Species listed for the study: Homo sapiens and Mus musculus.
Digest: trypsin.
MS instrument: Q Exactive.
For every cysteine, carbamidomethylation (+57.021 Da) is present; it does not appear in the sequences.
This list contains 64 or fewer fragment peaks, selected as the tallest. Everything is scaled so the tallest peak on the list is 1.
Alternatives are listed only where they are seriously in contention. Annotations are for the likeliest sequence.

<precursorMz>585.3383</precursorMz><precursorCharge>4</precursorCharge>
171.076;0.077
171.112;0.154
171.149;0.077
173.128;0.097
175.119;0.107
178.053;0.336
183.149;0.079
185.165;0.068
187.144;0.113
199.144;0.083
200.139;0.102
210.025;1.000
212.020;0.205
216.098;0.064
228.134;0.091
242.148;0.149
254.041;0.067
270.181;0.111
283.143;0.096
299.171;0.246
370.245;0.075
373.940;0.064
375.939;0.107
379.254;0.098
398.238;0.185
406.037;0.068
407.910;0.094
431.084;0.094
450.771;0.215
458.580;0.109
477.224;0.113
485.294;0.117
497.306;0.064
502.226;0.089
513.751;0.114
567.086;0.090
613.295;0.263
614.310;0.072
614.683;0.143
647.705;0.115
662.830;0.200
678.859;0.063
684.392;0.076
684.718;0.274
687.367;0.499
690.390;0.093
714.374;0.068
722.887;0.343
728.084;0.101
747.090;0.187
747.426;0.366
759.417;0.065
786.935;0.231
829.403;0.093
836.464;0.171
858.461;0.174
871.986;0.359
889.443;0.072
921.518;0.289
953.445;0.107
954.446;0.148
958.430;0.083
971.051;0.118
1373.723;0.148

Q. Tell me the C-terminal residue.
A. The residue is lysine (K).

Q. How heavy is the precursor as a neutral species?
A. Take the m/z, subtract 1.00728, multiply what remains by 4, and you get 2337.324 Da.

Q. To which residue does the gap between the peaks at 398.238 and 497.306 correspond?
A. The peaks are 99.068 apart, matching valine (V) with residue mass 99.068.

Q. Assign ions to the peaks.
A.
ion	m/z
y7++	450.771
y12+	1373.723
y12++	687.367
y12+++	458.580
y13++ +A	722.887
y14++ +K	786.935
y15++ +V	836.464
y16++ +A	871.986
y17++ +V	921.518
y17+++	614.683
y18++ +V	971.051
y18+++	647.705
y19+++ +Q	690.390
y20+++ +L	728.084
y21+++ +G	747.090
b3+ +VGL	270.181
b4+ +Q	398.238
b5+ +V	497.306
y3-H2O+	370.245
y12-NH3++	678.859
y13-NH3++	714.374
int GLQ	299.171
y21+++ M+1	747.426

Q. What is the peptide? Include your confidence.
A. VGLQVVAVKAPGFGDNRKNQLK
Estimated probability: 0.99

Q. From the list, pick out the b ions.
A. b3, b4 and b5.